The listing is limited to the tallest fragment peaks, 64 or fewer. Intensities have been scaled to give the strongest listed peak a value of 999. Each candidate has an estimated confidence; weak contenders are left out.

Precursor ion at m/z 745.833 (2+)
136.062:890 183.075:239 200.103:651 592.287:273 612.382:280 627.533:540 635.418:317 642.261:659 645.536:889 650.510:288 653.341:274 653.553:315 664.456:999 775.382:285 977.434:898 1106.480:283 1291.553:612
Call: AQGQESDSSETSVR[Label:13C(6)15N(4)]
Confidence: probable
Runners-up: n/a
Monoisotopic mass: 1489.6520 Da
Matched intensity: 34%
Backbone bonds with an ion: 4 of 13
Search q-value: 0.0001
Species: Homo sapiens
Neutral mass: 1489.651 Da
Order not fixed by the main ion series: A1-Q2, G3-Q4, S6-D7, S8-R14
Identified fragments:
183.075	b2-NH3
200.103	b2
775.382	y7
977.434	y9
1106.480	y10
1291.553	y12

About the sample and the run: Taxon: Homo sapiens. Sample conditions: strain: HEK293T; material: nuclear extract pull-down; extract: mononucleosome pull-down, in-gel digest; bait: H2AK119ub1 mononucleosome and unmodified H2A mononucleosome mixed. Peptides were produced with trypsin as the protease. Fragment spectra were generated by HCD and measured on Q Exactive.